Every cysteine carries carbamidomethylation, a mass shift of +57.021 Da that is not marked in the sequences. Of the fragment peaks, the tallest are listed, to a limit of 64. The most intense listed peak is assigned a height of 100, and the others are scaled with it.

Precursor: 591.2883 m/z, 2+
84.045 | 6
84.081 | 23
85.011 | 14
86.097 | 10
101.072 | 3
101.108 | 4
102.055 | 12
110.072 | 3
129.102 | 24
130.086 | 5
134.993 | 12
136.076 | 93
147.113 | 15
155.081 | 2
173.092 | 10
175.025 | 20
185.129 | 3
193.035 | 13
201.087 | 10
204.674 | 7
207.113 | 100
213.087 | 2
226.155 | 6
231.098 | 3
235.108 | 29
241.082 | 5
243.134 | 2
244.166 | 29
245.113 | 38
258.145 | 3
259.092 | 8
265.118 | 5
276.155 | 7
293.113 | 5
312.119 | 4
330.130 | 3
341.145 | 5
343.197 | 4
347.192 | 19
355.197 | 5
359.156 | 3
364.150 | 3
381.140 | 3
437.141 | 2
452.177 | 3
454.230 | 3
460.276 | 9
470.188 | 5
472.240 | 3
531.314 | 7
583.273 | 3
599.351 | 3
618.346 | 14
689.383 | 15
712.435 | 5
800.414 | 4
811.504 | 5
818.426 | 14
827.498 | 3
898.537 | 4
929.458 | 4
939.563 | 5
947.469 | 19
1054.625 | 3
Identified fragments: y1 at 147.11, y2 at 276.16, y3 at 347.19, y4 at 460.28, y5 at 531.31, y6 at 618.35, y7 at 689.38, y8 at 818.43, y9 at 947.47, b2 at 235.11, b3 at 364.15, y1-H2O at 129.10, y1-NH3 at 130.09, y2-H2O at 258.15, y8-H2O at 800.41, y9-H2O at 929.46, a2 at 207.11, internal EA-CO at 173.09, internal AI at 185.13, internal EA at 201.09, internal EE-CO at 231.10, internal EE-H2O at 241.08, internal EE at 259.09, internal YE-CO at 265.12, internal YE at 293.11, internal EEA-H2O at 312.12, internal EEA at 330.13, internal ASAI at 343.20, internal EASA at 359.16, imm E-H2O at 84.05, imm K-NH3 at 84.08, imm L/I at 86.10, imm K at 101.11, imm E at 102.06, imm Y at 136.08
First choice: AYEEASAIAEK
Chance of being right: 99%
Also possible: n/a
Mods: none
Chemical formula: C51H80N12O20
Calculated mass: 1180.5612 Da
Error: +0.7 ppm
Bonds covered: 9 of 10
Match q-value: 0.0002
Likely interfering peptide: KGVASGVLVQPK, charge 2, m/z 591.86; its peaks: y2 at 244.17, b7 at 599.35, b8 at 712.44, b9 at 811.50, y8 at 827.50, y9 at 898.54, b10 at 939.56, y11 at 1054.63

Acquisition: Digestion of the proteins employed trypsin. Acquisition instrument: Q Exactive.